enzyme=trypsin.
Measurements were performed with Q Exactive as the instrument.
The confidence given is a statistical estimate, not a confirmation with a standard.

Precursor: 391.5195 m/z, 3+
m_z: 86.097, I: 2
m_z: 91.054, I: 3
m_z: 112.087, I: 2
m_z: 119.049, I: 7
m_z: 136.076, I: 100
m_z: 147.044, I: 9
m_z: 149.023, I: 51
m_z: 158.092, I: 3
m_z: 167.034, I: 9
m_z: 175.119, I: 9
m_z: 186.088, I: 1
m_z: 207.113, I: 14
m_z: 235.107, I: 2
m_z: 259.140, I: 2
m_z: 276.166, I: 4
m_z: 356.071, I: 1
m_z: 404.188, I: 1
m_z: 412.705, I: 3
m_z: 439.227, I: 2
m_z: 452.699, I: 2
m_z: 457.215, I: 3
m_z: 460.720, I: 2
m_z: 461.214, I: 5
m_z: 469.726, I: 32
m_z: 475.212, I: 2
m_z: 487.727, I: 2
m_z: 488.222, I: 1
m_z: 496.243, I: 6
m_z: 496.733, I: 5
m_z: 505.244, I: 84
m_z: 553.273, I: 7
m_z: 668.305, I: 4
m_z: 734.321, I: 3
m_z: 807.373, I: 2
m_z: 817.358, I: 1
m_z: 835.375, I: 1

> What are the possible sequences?
YANRDGGYTR (very high)

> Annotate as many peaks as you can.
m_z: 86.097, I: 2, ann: ?
m_z: 91.054, I: 3, ann: ?
m_z: 112.087, I: 2, ann: imm. R-17
m_z: 119.049, I: 7, ann: ?
m_z: 136.076, I: 100, ann: imm. Y
m_z: 147.044, I: 9, ann: ?
m_z: 149.023, I: 51, ann: ?
m_z: 158.092, I: 3, ann: y_1-17
m_z: 167.034, I: 9, ann: ?
m_z: 175.119, I: 9, ann: y_1
m_z: 186.088, I: 1, ann: internal AN
m_z: 207.113, I: 14, ann: a_2
m_z: 235.107, I: 2, ann: b_2
m_z: 259.140, I: 2, ann: y_2-17
m_z: 276.166, I: 4, ann: y_2
m_z: 356.071, I: 1, ann: ?
m_z: 404.188, I: 1, ann: y_7-17^2
m_z: 412.705, I: 3, ann: y_7^2
m_z: 439.227, I: 2, ann: y_3
m_z: 452.699, I: 2, ann: ?
m_z: 457.215, I: 3, ann: internal ANRD
m_z: 460.720, I: 2, ann: y_8-18^2
m_z: 461.214, I: 5, ann: y_8-17^2
m_z: 469.726, I: 32, ann: y_8^2
m_z: 475.212, I: 2, ann: ?
m_z: 487.727, I: 2, ann: ?
m_z: 488.222, I: 1, ann: b_4-17
m_z: 496.243, I: 6, ann: ?
m_z: 496.733, I: 5, ann: y_9-17^2
m_z: 505.244, I: 84, ann: ?
m_z: 553.273, I: 7, ann: y_5
m_z: 668.305, I: 4, ann: y_6
m_z: 734.321, I: 3, ann: b_7
m_z: 807.373, I: 2, ann: y_7-17
m_z: 817.358, I: 1, ann: ?
m_z: 835.375, I: 1, ann: ?

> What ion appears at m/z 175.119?
m/z: 175.119 | Ion: y_1 | Description: the last residue (R), charge 1+

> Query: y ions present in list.
y1, y2, y3, y5, y6, y7 and y8.

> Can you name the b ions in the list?
b2 and b7.